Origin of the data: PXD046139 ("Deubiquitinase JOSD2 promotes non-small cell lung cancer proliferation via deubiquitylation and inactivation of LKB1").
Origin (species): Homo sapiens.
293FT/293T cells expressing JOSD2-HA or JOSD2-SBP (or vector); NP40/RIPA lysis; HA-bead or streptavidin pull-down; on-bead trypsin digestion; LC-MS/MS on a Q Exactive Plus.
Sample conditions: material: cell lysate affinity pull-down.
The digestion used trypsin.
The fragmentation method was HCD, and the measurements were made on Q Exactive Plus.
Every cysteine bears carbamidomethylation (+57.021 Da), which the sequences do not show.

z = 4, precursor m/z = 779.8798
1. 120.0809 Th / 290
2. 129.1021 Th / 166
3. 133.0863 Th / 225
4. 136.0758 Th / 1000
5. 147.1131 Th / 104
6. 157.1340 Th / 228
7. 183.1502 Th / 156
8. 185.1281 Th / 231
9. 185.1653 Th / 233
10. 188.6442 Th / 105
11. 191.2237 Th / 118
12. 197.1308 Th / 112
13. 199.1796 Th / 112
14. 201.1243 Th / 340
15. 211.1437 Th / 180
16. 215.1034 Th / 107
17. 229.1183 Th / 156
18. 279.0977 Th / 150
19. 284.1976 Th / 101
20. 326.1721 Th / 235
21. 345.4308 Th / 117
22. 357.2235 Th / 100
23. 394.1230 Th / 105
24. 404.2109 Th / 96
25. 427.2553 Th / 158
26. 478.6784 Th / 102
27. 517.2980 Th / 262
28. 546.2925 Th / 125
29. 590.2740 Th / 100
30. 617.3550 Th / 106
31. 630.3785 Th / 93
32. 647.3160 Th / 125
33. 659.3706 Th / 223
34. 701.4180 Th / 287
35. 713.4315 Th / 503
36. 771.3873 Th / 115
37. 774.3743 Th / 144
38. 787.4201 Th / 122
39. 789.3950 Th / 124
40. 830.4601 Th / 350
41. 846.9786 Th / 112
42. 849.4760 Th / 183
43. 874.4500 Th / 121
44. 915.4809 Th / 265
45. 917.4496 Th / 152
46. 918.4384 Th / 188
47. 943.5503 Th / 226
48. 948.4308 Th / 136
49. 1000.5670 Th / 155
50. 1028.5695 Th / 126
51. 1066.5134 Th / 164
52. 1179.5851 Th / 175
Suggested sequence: ALLEMTEEVDYDVDSYATQLEAILEQK (prob. 90%)
Elemental formula: C136H214N30O51S; Calculated monoisotopic mass: 3115.4795 Da; Mass error: +3.4 ppm; Matched intensity: 34%; Cleavages seen: 9 of 26; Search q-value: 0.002; From protein: Kinesin-like protein KIF2A (KIF2A, O00139)
Peak identities:
147.1131	y1
404.2109	y3
517.2980	y4
630.3785	y5
701.4180	y6
830.4601	y7
943.5503	y8
185.1281	b2
427.2553	b4
129.1021	y1-18
157.1340	a2
394.1230	int DYD
136.0758	imm. Y